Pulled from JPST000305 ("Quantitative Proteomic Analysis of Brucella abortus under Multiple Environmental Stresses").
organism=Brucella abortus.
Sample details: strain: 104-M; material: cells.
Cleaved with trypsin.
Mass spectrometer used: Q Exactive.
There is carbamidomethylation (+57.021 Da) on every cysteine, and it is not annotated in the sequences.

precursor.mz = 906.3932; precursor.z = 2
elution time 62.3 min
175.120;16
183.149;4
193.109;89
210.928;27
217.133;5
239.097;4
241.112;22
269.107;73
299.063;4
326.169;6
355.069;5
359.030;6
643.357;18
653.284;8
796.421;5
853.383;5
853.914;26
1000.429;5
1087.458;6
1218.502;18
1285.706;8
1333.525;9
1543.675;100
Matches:
1) HMPLDMSFAESFEDR - 99%
Chemical formula: C78H114N20O26S2
Precursor mass error: +3.5 ppm
Backbone bonds with an ion: 8 of 14
Organism: Brucella abortus
Stretches of unproven order: H1-M2, P3-L4, A9-E10, S11-D14
Peak annotations: y1 (175.12), a2 (241.11), b2 (269.11), int. PLD (326.17), y5 (653.28), y7 (853.38), y8 (1000.43), y9 (1087.46), y10 (1218.50), y11 (1333.53), y13 (1543.68)